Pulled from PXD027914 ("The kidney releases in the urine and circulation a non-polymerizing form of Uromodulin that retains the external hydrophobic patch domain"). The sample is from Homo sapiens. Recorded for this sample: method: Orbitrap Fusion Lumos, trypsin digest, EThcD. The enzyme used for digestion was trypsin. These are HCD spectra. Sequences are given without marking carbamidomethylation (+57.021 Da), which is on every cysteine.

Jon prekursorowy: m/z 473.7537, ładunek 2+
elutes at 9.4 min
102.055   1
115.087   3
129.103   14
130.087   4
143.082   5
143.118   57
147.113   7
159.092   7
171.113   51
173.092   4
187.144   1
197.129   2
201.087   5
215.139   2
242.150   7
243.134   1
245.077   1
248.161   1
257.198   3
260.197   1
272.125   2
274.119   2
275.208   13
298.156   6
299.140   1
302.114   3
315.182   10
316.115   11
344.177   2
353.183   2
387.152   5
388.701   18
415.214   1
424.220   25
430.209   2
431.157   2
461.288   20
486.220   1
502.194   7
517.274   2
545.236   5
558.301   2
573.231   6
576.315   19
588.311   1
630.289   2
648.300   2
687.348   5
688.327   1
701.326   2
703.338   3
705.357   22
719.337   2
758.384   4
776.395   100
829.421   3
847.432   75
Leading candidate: VAAEDWKK (confidence 99%)
PTMs: none
Molecular formula: C43H67N11O13
Monoisotopic mass: 945.4920 Da
Precursor error: +0.9 ppm
Bond coverage: 7 of 7
Measured neutral mass: 945.493 Da
Order not shown by the fragments: none
Peak annotations: {"y1": 147.113, "y2": 275.208, "y3": 461.288, "y4": 576.315, "y5": 705.357, "y5++": 353.183, "y6": 776.395, "y6++": 388.701, "y7": 847.432, "y7++": 424.220, "b2": 171.113, "b3": 242.150, "b5": 486.220, "y1-H2O": 129.103, "y1-NH3": 130.087, "y2-H2O": 257.198, "y4-H2O": 558.301, "y5-H2O": 687.348, "y5-NH3": 688.327, "y5-H2O++": 344.177, "y6-H2O": 758.384, "y7-H2O": 829.421, "y7-H2O++": 415.214, "a2": 143.118, "int AA-CO": 115.087, "int AA": 143.082, "int AE-CO": 173.092, "int AE": 201.087, "int ED": 245.077, "int AAE": 272.125, "int DW-CO": 274.119, "int DW": 302.114, "int WK": 315.182, "int AED": 316.115, "int AAED": 387.152, "int DWK": 430.209, "int EDW": 431.157, "int AEDW": 502.194, "immonium E": 102.055, "immonium W": 159.092}